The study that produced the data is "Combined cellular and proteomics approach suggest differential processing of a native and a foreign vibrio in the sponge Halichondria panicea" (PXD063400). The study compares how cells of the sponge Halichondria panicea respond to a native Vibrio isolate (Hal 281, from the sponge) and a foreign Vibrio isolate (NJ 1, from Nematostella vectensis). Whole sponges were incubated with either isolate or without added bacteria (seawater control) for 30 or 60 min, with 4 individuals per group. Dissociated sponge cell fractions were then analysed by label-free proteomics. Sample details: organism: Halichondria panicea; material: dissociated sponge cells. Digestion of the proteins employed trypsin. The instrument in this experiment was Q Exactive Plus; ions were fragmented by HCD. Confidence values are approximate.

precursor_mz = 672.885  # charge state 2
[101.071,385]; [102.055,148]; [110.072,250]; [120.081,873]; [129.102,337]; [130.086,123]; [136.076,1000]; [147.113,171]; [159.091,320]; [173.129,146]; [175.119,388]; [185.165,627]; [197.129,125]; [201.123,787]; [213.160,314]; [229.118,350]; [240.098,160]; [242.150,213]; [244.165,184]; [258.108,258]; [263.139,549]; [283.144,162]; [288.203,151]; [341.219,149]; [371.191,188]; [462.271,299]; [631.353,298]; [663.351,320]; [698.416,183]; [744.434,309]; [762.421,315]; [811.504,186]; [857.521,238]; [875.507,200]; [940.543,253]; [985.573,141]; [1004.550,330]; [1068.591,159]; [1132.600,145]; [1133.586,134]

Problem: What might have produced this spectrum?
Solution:
#1 VLQELVM[+15.9949]DILR | very strong

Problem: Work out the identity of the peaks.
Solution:
101.071  immonium Q
102.055  immonium E
175.119  y1
185.165  a2
213.160  b2
288.203  y2
341.219  b3
371.191  internal LQE
663.351  y5
698.416  y6-CH4SO
762.421  y6
811.504  y7-CH4SO
875.507  y7
940.543  y8-CH4SO
1004.550  y8
1132.600  y9

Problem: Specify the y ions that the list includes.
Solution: y1, y2, y5, y6, y7, y8 and y9.

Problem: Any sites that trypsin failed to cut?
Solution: Missed sites: 0.

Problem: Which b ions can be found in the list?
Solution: b2 and b3.

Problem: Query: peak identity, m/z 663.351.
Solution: m/z 663.351 represents y5, namely the last 5 residues (MDILR), charge 1+.